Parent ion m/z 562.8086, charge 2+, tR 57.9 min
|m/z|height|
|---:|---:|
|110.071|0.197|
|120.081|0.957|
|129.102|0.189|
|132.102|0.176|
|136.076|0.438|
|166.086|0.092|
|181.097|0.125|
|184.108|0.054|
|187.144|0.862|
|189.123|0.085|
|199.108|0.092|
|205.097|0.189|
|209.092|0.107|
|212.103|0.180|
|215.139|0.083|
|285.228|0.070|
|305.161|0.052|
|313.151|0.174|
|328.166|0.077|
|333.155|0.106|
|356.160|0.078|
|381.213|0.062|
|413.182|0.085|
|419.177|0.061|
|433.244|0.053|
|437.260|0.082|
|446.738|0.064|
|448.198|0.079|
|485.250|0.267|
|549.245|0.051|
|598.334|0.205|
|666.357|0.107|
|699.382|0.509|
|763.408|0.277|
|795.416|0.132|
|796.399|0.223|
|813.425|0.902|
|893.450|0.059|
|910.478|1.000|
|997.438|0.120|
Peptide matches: {"TLPNTIYRF": "high"}
Modified residues: none
Error: +0.0 ppm
Bonds covered: 6 of 8
Protein match: Proto-oncogene tyrosine-protein kinase ROS (ROS1, P08922)
Position in protein: 253-261
Peak labels: y1 = 166.09, y3 = 485.25, y4 = 598.33, y5 = 699.38, y6 = 813.43, y7 = 910.48, b2 = 215.14, y2-17 = 305.16, y6-18 = 795.42, y6-17 = 796.40, y7-17 = 893.45, y7-18^2 = 446.74, a2 = 187.14, int. PN-28 = 184.11, int. PN = 212.10, int. PNT = 313.15, Imm-F = 120.08, Imm-Y = 136.08

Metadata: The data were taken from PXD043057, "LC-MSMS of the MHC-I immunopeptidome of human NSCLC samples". Taxon: Homo sapiens. Sample conditions: material: lung tumor tissue; clinical group: non-small cell lung carcinoma; extract: MHC class I immunoprecipitation (W6/32), eluted peptides. Measurement was carried out with no protease digestion. The instrument in this experiment was orbitrap.